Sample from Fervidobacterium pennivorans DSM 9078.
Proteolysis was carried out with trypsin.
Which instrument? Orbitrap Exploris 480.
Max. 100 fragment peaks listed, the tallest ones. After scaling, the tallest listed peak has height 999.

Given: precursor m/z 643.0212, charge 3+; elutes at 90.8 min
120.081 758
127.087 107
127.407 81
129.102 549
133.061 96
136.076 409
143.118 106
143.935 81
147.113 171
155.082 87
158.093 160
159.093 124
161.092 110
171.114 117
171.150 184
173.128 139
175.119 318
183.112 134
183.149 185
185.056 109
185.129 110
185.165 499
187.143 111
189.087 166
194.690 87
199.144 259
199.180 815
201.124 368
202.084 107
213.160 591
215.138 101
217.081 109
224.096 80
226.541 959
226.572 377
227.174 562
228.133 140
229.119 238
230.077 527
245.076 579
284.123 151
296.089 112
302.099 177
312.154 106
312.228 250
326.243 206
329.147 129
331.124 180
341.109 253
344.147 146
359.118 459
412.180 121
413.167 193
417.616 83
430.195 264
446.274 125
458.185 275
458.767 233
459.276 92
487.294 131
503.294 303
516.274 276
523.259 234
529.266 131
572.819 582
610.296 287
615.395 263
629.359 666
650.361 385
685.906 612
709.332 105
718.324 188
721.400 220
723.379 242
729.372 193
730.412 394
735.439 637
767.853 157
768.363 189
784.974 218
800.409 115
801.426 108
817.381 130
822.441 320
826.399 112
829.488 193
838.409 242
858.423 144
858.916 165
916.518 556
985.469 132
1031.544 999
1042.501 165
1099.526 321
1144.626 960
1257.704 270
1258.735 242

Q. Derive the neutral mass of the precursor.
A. That works out to 1926.042 Da: (m/z − 1.00728) × 3.

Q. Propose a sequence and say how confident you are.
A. GGDEVVLIIDSVDKNVVR
Confidence: 0.99
Next best: none close

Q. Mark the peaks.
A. 175.119 -> y1, 487.294 -> y4, 615.395 -> y5, 730.412 -> y6, 829.488 -> y7, 916.518 -> y8, 458.767 -> y8++, 1031.544 -> y9, 516.274 -> y9++, 1144.626 -> y10, 572.819 -> y10++, 1257.704 -> y11, 629.359 -> y11++, 685.906 -> y12++, 735.439 -> y13++, 784.974 -> y14++, 230.077 -> b3, 359.118 -> b4, 458.185 -> b5, 158.093 -> y1-NH3, 341.109 -> b4-H2O, 202.084 -> a3, 331.124 -> a4, 430.195 -> a5, 302.099 -> int(GDE), 312.228 -> int(VVL), 326.243 -> int(VLI), 344.147 -> int(DEV)

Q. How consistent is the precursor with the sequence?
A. The m/z calculates to 643.0213, so the error is -0.2 ppm.

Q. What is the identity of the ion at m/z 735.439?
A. m/z 735.439 is y13++: the last 13 residues (VLIIDSVDKNVVR), charge 2+.

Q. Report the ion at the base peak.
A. You are looking at y9 at m/z 1031.544, which corresponds to the last 9 residues (DSVDKNVVR), charge 1+.